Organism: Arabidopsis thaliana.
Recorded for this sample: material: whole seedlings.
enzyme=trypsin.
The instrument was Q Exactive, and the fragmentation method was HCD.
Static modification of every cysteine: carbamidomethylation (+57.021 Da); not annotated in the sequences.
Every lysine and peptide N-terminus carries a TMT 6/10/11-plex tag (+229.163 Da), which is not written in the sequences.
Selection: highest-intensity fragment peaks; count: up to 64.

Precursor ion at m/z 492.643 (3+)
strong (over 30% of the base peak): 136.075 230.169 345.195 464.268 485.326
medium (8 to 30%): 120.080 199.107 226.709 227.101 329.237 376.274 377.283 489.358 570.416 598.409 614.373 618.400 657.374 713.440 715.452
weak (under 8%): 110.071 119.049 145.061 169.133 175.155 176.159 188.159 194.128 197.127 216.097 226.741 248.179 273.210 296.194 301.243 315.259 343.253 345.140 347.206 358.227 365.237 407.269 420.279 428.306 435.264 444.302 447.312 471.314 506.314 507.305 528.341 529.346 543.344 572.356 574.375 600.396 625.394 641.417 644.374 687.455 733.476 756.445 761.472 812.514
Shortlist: {"VVGIYPEIK": 0.99}
Formula: C65[13C]8H120N12[15N]2O17; Cleavages seen: 8 of 8; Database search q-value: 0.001; Neutral mass: 1474.907 Da; Order not fixed by the main ion series: none
Fragment annotation: Y immonium = 136.075; b3 = 485.326; intact tag = 230.169; y1 = 376.274; b4 = 598.409; y2 = 489.358; y4 = 715.452; y3 = 618.400; b1 = 329.237; a4 = 570.416; y1 isotope = 377.283; y4++ = 358.227; b5 = 761.472; b2 = 428.306; y3-H2O = 600.396; a1 = 301.243; a5 = 733.476